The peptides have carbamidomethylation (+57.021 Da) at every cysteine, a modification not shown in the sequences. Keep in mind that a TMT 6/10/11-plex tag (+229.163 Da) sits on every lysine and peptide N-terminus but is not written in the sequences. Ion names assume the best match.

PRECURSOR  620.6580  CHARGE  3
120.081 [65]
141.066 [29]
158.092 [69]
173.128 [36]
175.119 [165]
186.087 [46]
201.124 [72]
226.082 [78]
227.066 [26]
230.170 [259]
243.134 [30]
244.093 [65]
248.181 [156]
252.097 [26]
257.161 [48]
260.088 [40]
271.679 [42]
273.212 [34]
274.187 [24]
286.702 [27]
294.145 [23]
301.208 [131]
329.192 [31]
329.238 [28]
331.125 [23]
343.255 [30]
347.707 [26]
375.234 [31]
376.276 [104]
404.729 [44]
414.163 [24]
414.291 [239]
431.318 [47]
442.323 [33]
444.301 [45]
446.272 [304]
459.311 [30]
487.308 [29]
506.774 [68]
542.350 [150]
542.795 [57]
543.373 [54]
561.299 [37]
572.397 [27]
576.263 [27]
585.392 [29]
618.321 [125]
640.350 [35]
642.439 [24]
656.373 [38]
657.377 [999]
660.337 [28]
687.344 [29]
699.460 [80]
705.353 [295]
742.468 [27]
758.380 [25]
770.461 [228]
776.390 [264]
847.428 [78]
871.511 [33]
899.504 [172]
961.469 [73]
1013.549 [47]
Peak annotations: 175.119 y1 | 274.187 y2 | 375.234 y3 | 446.272 y4 | 561.299 y5 | 618.321 y6 | 705.353 y7 | 776.390 y8 | 847.428 y9 | 961.469 y10 | 301.208 b1 | 414.291 b2 | 542.350 b3 | 657.377 b4 | 770.461 b5 | 899.504 b6 | 1013.549 b7 | 158.092 y1-NH3 | 257.161 y2-NH3 | 687.344 y7-H2O | 758.380 y8-H2O | 640.350 b4-NH3 | 273.212 a1 | 742.468 a5 | 871.511 a6 | 173.128 internal TV-CO | 186.087 internal NA | 201.124 internal TV | 243.134 internal LE | 244.093 internal QD | 260.088 internal SGD | 331.125 internal ASGD | 230.170 intact tag
Proposed peptide: ALQDLENAASGDATVR
Confidence: 0.99
Modifications: only the fixed ones | Formula: C74[13C]4H131N22[15N]O29 | Monoisotopic mass: 1858.9588 Da | Mass error: -3.5 ppm | Share of listed intensity explained: 75% | Bond coverage: 15 of 15 | From protein: Regulation of nuclear pre-mRNA domain-containing protein 1B (RPRD1B, Q9NQG5) | Species: Homo sapiens

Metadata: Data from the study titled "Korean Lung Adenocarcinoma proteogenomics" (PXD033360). Sampled organism(s): Homo sapiens. The sample: material: lung tissue; clinical group: never-smoker lung adenocarcinoma without EGFR or ALK alteration; extract: tryptic peptides, high-pH reversed-phase fraction, global proteome; fraction: 23. Digest: trypsin. Mass spectrometer: Q Exactive. Fragmentation method: HCD.